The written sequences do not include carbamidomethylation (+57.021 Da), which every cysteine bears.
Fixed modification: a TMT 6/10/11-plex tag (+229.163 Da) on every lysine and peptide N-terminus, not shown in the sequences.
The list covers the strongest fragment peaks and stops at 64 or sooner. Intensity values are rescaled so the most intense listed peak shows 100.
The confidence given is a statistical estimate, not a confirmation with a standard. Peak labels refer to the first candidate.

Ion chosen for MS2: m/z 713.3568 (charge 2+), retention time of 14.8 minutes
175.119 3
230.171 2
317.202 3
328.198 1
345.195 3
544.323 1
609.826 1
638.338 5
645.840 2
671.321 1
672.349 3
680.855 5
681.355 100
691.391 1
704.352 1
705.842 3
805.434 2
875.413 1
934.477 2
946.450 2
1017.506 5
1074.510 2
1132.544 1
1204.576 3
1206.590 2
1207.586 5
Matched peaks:
y1	175.12
y6	544.32
y7	691.39
y8	805.43
y9	934.48
b1	345.20
y3-NH3	328.20
b4-CH4SO	671.32
b6-CH4SO	875.41
b7-CH4SO	946.45
b9-CH4SO	1074.51
a1	317.20
precursor-CH4SO^2	681.36
precursor-H2O^2	704.35
whole tag	230.17
Assignment: DM(+15.99)ENFGAAGLR
Confidence: good, 90%
Theoretical neutral mass: 1424.6921 Da
Mass error: +4.9 ppm
Intensity explained: 78%
Protein: Phospholipid-transporting ATPase (CHLRE_12g536000v5, A0A2K3D560)
Position in protein: 617-627
Protein's organism: Chlamydomonas reinhardtii
Residues the ladder does not order: G6-L10

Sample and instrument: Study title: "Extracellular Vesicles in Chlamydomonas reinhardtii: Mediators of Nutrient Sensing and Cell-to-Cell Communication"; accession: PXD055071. Species of origin: Chlamydomonas reinhardtii. Conditions of this sample: material: extracellular vesicles from culture medium. The digest was prepared with trypsin. Fragment spectra were generated by HCD and measured on Orbitrap Fusion.